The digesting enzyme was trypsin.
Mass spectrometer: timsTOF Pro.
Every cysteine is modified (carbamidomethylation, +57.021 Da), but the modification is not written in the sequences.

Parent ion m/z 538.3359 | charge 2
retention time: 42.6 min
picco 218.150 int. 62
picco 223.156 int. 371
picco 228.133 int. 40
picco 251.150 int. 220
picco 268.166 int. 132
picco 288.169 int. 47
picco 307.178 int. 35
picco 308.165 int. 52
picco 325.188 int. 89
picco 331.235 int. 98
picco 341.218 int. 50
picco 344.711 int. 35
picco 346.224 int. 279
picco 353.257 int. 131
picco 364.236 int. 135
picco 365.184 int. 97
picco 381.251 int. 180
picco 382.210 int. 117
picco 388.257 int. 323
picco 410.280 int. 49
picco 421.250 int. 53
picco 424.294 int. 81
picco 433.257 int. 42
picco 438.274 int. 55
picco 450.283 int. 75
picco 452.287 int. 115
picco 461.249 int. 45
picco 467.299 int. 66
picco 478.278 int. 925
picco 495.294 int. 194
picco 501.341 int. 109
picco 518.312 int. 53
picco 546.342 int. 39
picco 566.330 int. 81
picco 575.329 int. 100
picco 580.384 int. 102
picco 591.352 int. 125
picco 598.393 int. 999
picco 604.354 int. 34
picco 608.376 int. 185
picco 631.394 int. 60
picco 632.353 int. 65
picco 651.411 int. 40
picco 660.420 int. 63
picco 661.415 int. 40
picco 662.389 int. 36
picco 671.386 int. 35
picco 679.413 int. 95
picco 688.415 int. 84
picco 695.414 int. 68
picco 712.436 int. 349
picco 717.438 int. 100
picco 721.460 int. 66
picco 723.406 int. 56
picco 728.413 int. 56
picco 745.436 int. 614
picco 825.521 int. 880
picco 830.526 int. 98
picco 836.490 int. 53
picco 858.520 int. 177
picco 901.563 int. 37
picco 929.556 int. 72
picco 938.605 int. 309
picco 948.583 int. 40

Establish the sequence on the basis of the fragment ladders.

A neutral mass of 1074.657 Da follows from the precursor at m/z 538.3359 with charge 2+.

Starting from water plus a proton (19.018), the y series reads from the C-terminus:
y2 218.150: +199.132 = a gap that fits A + K (order open)
y3 331.235: +113.085 = L/I
y4 388.257: +57.022 = G
y5 501.341: +113.084 = L/I
y6 598.393: +97.052 = P
y7 712.436: +114.043 = N
y8 825.521: +113.085 = L/I
y9 938.605: +113.084 = L/I
Spacing between the final y ion and MH+: 137.06 = H

Reading from the N-terminal end, the b series starts at a proton (1.007):
b2 251.150: +250.143 = a gap that fits H + L/I (order open)
b3 364.236: +113.086 = L/I
b4 478.278: +114.042 = N
b5 575.329: +97.051 = P
b6 688.415: +113.086 = L/I
b7 745.436: +57.021 = G
b8 858.520: +113.084 = L/I
b9 929.556: +71.036 = A
From the last b ion to the whole peptide (MH+ - H2O): 128.10 = K

HILNPLGLAK, calculated mass 1074.655 Da, is the peptide that was matched. The ladders do not distinguish L from I.

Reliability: confident, 99%
Assignments: y2 at 218.150, a2 at 223.156, int LN at 228.133, b2 at 251.150, int PLG at 268.166, b5²⁺ at 288.169, int LNP at 325.188, y3 at 331.235, int ILN at 341.218, b6²⁺ at 344.711, b3-H2O at 346.224, b3 at 364.236, int PLGL at 381.251, int NPLG at 382.210, y4 at 388.257, b8-NH3²⁺ at 421.250, int ILNP at 438.274, a4 at 450.283, int PLGLA at 452.287, b4-NH3 at 461.249, b4 at 478.278, y5 at 501.341, b5 at 575.329, y6 at 598.393, a6 at 660.420, b6-NH3 at 671.386, b6 at 688.415, y7-NH3 at 695.414, y7 at 712.436, a7 at 717.438, b7-NH3 at 728.413, b7 at 745.436, y8 at 825.521, a8 at 830.526, b8 at 858.520, a9 at 901.563, b9 at 929.556, y9 at 938.605